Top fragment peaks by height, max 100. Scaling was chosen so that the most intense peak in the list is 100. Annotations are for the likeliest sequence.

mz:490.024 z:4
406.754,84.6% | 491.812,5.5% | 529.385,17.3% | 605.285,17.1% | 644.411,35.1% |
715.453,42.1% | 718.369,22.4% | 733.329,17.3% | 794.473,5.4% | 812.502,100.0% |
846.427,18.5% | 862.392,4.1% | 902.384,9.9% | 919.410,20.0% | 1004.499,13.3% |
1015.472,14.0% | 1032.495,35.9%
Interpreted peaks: 529.39 (y4) | 644.41 (y5) | 715.45 (y6) | 812.50 (y7) | 406.75 (y7++) | 491.81 (y9++) | 718.37 (b5) | 846.43 (b6) | 1032.50 (b8) | 1015.47 (b8-NH3) | 1004.50 (a8) | 605.29 (int(WRFD))
Peptide call: LWRFDQEGLPADLIKR
Estimated probability: 99%
Molecular formula: C90H141N25O24
Explained intensity: 88%

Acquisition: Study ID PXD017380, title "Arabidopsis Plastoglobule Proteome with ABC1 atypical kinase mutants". Species of origin: Arabidopsis thaliana. Sample details: strain: Col-0; time: 2.5 weeks growth; medium: soil, 16 hour photoperiod. The protein sample was treated with trypsin for digestion. The measurements were made on Q Exactive.